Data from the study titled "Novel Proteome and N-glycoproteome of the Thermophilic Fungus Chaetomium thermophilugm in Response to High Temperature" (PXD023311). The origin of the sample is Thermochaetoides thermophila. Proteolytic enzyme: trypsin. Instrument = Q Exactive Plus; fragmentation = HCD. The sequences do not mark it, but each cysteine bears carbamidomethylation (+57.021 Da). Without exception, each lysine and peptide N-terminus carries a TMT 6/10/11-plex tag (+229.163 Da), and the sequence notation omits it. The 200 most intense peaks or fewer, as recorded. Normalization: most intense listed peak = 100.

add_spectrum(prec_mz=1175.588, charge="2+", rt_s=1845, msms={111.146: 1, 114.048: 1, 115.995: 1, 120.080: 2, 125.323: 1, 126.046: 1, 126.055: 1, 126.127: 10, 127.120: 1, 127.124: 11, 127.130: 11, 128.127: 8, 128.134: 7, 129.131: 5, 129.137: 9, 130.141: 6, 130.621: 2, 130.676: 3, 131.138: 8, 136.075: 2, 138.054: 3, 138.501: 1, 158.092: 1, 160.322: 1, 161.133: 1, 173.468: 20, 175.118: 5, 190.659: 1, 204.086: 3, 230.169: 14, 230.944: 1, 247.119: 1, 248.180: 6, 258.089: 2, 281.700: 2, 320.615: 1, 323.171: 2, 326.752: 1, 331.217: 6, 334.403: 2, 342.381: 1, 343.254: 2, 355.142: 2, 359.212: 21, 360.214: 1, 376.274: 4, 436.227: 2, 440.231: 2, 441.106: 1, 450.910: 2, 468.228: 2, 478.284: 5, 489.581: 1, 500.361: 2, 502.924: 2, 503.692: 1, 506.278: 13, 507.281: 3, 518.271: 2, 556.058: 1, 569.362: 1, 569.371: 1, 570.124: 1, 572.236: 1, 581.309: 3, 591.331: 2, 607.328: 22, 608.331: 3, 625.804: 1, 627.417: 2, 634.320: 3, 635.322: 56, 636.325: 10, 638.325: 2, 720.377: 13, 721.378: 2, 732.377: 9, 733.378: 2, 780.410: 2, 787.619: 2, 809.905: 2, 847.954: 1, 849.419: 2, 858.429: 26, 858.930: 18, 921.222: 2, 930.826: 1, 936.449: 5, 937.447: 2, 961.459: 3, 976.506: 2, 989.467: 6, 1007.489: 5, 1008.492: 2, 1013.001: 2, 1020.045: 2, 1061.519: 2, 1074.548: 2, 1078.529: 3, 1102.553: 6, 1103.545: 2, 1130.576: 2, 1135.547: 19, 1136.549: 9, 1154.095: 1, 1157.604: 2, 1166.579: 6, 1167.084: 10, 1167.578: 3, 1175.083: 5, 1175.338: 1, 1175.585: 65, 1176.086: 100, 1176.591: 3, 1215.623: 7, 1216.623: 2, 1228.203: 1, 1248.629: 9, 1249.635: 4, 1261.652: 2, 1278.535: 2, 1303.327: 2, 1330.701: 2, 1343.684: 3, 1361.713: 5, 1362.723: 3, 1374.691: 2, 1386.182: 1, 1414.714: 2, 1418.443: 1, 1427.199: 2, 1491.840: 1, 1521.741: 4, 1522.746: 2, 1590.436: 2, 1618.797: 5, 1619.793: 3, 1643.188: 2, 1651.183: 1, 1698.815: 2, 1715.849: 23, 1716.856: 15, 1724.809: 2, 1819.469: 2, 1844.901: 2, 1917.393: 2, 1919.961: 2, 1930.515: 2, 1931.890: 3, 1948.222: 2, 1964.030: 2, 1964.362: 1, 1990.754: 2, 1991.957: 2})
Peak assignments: 175.118 = y1 | 720.377 = y7 | 849.419 = y8 | 936.449 = y9 | 1007.489 = y10 | 1078.529 = y11 | 1135.547 = y12 | 1248.629 = y13 | 1361.713 = y14 | 1521.741 = y15 | 1618.797 = y16 | 809.905 = y16²⁺ | 1715.849 = y17 | 858.429 = y17²⁺ | 1844.901 = y18 | 1991.957 = y19 | 359.212 = b1 | 506.278 = b2 | 635.322 = b3 | 732.377 = b4 | 1215.623 = b8 | 1343.684 = b10 | 1414.714 = b11 | 158.092 = y1-NH3 | 518.271 = y4-NH3 | 1698.815 = y17-NH3 | 331.217 = a1 | 478.284 = a2 | 607.328 = a3 | 1166.579 = parent-H2O²⁺ | 1175.585 = parent²⁺ | 258.089 = int. PC | 355.142 = int. PPC | 468.228 = int. PPCL | 581.309 = int. PPCLI | 120.080 = imm F | 230.169 = cleaved tag | 126.127 = tag reporter | 127.120 = tag reporter | 127.124 = tag reporter | 127.130 = tag reporter | 128.127 = tag reporter | 128.134 = tag reporter | 129.131 = tag reporter | 129.137 = tag reporter | 130.141 = tag reporter | 131.138 = tag reporter | 360.214 = b1 isotope | 507.281 = b2 isotope | 608.331 = a3 isotope | 636.325 = b3 isotope | 721.378 = y7 isotope | 733.378 = b4 isotope | 858.930 = y17²⁺ isotope | 937.447 = y9 isotope | 1008.492 = y10 isotope | 1136.549 = y12 isotope | 1167.084 = parent-H2O²⁺ isotope | 1167.578 = parent-H2O²⁺ 2nd isotope | 1176.086 = parent²⁺ isotope | 1176.591 = parent²⁺ 2nd isotope | 1216.623 = b8 isotope | 1249.635 = y13 isotope | 1362.723 = y14 isotope | 1522.746 = y15 isotope | 1619.793 = y16 isotope | 1716.856 = y17 isotope
Interpretation: EFEPPCLIGAASEGGANVFR
Assignment confidence: 0.99
Modified residues: only the fixed ones; Molecular formula: C101[13C]4H161N26[15N]O32S; Intensity explained: 79%; Cleavages seen: 14 of 19; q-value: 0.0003; Protein match: Probable aspartate--tRNA ligase, cytoplasmic (CTHT_0014660, G0S1S7); Protein's organism: Chaetomium thermophilum; Stretches of unproven order: G14-F19